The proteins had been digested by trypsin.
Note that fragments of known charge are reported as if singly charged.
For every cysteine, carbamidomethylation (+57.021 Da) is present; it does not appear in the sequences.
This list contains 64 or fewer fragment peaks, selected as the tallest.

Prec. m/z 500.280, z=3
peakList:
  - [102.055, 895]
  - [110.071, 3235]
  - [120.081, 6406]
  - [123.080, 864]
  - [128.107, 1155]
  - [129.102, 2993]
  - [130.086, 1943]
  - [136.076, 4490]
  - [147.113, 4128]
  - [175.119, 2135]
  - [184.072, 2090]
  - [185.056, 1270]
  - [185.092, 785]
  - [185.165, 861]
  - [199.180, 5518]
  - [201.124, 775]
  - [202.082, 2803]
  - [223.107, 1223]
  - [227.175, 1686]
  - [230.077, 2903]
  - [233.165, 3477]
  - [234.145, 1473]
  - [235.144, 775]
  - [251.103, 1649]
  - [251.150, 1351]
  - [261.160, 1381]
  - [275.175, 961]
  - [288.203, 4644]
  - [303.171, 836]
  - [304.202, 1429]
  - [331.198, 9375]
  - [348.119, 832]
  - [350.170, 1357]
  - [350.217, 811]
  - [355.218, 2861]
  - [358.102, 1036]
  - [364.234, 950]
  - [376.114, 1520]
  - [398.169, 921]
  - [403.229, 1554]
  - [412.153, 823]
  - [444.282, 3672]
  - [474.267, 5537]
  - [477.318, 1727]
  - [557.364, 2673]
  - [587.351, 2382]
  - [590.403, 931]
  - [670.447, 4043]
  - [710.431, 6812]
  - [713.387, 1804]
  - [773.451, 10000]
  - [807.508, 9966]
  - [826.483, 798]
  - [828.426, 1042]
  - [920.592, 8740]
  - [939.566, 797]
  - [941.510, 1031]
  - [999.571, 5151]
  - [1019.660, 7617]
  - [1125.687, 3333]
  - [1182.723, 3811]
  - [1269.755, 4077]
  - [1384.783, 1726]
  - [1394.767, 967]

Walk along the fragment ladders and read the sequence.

Charge 3+ and m/z 500.280 put the neutral mass of the precursor at 1497.818 Da.

The y series goes from the C-terminus, and its starting value is water plus a proton (19.018):
y1 147.113: +128.095 = K
y2 234.145: +87.032 = S
y3 331.198: +97.053 = P
y4 444.282: +113.084 = L/I
y5 557.364: +113.082 = L/I
y6 670.447: +113.083 = L/I
y7 807.508: +137.061 = H
y8 920.592: +113.084 = L/I
y9 1019.660: +99.068 = V
y10 1182.723: +163.063 = Y
y11 1269.755: +87.032 = S
y12 1384.783: +115.028 = D
Beyond the last y ion, up to the whole peptide (MH+): 114.04 = N

Record: peptide NDSYVLHLILPSK, matched; mass 1497.819 Da, calculated. These steps cannot tell L from I.

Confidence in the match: high, 99%
Labelled peaks:
y1 147.113
y2 234.145
y3 331.198
y4 444.282
y5 557.364
y6 670.447
y7 807.508
y8 920.592
y9 1019.660
y10 1182.723
y11 1269.755
y12 1384.783
b2 230.077
y1-H2O 129.102
y1-NH3 130.086
a2 202.082
internal PS 185.092
internal LI-CO 199.180
internal SY-CO 223.107
internal LI 227.175
internal SY 251.103
internal LH 251.150
internal SYV 350.170
internal VLH 350.217
internal LHL 364.234
internal LHLI 477.318
immonium H 110.071
immonium Y 136.076